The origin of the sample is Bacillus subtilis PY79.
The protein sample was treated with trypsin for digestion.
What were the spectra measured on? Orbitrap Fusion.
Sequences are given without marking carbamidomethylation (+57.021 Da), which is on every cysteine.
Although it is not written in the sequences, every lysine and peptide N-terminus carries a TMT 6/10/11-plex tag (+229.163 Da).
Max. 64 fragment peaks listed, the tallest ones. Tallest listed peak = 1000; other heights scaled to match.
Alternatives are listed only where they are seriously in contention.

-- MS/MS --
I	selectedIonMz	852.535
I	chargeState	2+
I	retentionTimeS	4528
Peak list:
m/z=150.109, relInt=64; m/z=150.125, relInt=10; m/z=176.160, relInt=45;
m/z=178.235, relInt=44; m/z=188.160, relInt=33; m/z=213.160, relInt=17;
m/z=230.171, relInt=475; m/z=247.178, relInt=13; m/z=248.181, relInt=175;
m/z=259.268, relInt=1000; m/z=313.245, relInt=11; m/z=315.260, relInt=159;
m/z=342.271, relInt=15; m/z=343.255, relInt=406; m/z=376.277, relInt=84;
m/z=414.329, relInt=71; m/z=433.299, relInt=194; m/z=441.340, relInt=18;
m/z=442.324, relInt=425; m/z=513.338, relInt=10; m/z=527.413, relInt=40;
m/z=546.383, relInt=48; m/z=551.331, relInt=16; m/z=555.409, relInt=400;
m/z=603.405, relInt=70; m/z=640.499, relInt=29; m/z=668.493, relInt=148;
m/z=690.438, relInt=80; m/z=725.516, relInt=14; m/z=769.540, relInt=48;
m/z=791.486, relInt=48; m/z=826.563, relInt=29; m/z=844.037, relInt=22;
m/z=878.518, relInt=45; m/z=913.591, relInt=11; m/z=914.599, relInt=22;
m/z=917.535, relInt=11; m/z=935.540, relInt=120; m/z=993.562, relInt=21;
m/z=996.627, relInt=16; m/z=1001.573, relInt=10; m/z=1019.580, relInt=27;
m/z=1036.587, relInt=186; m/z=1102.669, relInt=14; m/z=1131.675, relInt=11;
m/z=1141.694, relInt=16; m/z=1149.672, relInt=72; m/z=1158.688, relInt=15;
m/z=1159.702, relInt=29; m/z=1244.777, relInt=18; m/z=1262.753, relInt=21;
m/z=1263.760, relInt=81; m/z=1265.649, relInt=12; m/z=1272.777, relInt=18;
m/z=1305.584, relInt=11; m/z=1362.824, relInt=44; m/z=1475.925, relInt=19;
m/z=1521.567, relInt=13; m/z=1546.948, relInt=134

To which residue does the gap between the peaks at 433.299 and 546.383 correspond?
With a residue mass of 113.084, leucine or isoleucine (L/I) matches the gap of 113.084.

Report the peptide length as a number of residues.
Residues: 13.

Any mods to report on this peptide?
Nope.

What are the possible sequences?
LVLITGSTSGIGK
ID confidence: 0.99

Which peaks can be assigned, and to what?
230.171 (intact tag) | 442.324 (b(2)) | 343.255 (b(1)) | 555.409 (b(3)) | 433.299 (y(2)) | 1036.587 (y(9)) | 315.260 (a(1)) | 668.493 (b(4)) | 935.540 (y(8)) | 376.277 (y(1)) | 690.438 (y(5)) | 1149.672 (y(10)) | 414.329 (a(2)) | 603.405 (y(4)) | 769.540 (b(5)) | 546.383 (y(3)) | 791.486 (y(6)) | 878.518 (y(7)) | 527.413 (a(3)) | 640.499 (a(4)) | 826.563 (b(6)) | 1262.753 (y(11)) | 213.160 (internal VL) | 996.627 (b(8)-H2O) | 1158.688 (b(10)) | 917.535 (y(8)-H2O) | 913.591 (b(7))

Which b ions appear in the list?
b1, b2, b3, b4, b5, b6, b7 and b10.

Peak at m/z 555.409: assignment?
The peak at m/z 555.409 belongs to b(3), i.e. the first 3 residues (LVL), charge 1+.